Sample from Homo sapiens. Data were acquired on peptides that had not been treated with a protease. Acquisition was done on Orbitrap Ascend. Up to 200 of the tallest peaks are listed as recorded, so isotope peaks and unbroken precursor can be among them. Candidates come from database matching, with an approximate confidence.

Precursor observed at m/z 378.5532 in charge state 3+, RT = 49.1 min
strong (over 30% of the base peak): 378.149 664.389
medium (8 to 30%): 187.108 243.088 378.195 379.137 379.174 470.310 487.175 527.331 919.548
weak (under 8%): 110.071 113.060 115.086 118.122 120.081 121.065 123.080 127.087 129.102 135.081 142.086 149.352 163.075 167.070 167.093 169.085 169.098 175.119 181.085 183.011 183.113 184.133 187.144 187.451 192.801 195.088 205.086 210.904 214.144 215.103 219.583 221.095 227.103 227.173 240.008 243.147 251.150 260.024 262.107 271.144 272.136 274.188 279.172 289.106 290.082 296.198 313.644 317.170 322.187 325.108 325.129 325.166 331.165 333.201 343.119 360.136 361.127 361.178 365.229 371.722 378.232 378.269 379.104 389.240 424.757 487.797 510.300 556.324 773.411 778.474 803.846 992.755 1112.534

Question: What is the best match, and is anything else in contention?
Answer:
#1 DVAALHGPVVR (99%)

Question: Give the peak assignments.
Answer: imm H = 110.071, internal HG-CO = 167.093, y1 = 175.119, a2 = 187.108, internal HG = 195.088, b2 = 215.103, internal LH = 251.150, y2 = 274.188, internal PVV = 296.198, internal ALH = 322.187, y7^2 = 389.240, y8^2 = 424.757, y4 = 470.310, y5-NH3 = 510.300, y5 = 527.331, y6 = 664.389, y9 = 919.548

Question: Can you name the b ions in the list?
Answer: b2.